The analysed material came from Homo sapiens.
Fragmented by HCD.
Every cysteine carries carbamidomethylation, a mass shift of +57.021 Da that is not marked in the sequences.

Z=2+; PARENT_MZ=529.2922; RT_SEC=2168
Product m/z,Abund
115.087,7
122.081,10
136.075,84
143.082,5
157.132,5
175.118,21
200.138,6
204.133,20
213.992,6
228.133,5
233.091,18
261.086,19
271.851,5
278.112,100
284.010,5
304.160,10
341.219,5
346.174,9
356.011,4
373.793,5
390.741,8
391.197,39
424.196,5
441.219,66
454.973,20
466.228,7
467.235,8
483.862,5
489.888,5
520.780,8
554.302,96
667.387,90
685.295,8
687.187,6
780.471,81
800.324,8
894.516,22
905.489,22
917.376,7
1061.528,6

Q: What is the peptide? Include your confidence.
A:
  YNLLIHER, firm

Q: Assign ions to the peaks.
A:
mz,ion
278.112,b2
554.302,y4
667.387,y5
136.075,Imm-Y
780.471,y6
441.219,y3
391.197,b3
894.516,y7
175.118,y1
261.086,b2-NH3
304.160,y2
520.780,parent-NH3(2+)
390.741,y6(2+)
200.138,internal NL-CO
424.196,y3-NH3
228.133,internal NL
341.219,internal NLL

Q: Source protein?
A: Protein odd-skipped-related 1 (OSR1, Q8TAX0), residues 188 to 195 (not unique: other genes encoding it, 1).

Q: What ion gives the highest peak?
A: The identity of the m/z 278.112 peak is b2: the first 2 residues (YN), charge 1+.